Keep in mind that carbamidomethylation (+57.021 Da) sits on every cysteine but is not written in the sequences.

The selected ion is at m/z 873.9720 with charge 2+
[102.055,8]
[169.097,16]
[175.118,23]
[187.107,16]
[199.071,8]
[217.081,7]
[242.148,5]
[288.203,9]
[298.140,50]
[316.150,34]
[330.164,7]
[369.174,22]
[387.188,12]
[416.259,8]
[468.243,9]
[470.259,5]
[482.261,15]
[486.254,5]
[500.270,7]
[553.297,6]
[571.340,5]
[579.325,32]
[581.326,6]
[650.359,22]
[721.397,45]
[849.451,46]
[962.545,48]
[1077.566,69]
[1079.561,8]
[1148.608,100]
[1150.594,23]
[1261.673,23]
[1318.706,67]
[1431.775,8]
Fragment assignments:
E immonium 102.055
b2-H2O 169.097
y1 175.118
b2 187.107
int. SE-H2O 199.071
int. SE 217.081
int. LQ 242.148
y2 288.203
b3-H2O 298.140
b3 316.150
int. SEL 330.164
int. SELG 387.188
y3 416.259
b5-H2O 468.243
b5 486.254
y4 579.325
b6-H2O 581.326
y5 650.359
y6 721.397
y7 849.451
y8 962.545
y9 1077.566
b11-H2O 1079.561
y10 1148.608
b12-H2O 1150.594
y11 1261.673
y12 1318.706
y13 1431.775
Shortlist:
  VSELGLADLQAAYQLR [99%]
Calculated mass: 1745.9312 Da | Precursor mass error: -1.0 ppm | Share of listed intensity explained: 92% | Cleavages seen: 14 of 15

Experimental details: Proteolytic enzyme: trypsin. Spectra were acquired by HCD fragmentation; the instrument was Q Exactive HF.